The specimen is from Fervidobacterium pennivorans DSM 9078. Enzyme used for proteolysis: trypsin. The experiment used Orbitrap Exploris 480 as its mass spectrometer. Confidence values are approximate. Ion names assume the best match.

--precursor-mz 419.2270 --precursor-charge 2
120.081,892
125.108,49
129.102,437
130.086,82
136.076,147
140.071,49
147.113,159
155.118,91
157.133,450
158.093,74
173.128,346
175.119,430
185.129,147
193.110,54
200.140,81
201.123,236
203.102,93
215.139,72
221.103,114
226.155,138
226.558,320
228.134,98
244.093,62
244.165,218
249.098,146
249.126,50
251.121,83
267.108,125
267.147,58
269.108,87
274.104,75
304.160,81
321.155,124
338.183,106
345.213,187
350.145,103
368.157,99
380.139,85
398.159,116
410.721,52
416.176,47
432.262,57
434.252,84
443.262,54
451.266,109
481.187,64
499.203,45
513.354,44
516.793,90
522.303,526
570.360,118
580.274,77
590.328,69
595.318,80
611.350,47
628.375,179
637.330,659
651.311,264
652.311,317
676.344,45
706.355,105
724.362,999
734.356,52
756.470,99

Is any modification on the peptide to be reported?
No, none to report.

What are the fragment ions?
724.362 = y6, 637.330 = y5, 522.303 = y4, 175.119 = y1, 173.128 = a2, 201.123 = b2, 136.076 = Y immonium, 321.155 = y2-NH3, 451.266 = y3, 338.183 = y2, 706.355 = y6-H2O, 274.104 = internal SDA, 158.093 = y1-NH3

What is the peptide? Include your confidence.
  LSDALYR: 99%

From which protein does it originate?
Rqc2 homolog RqcH (rqcH, H9UBP6), residues 169 to 175.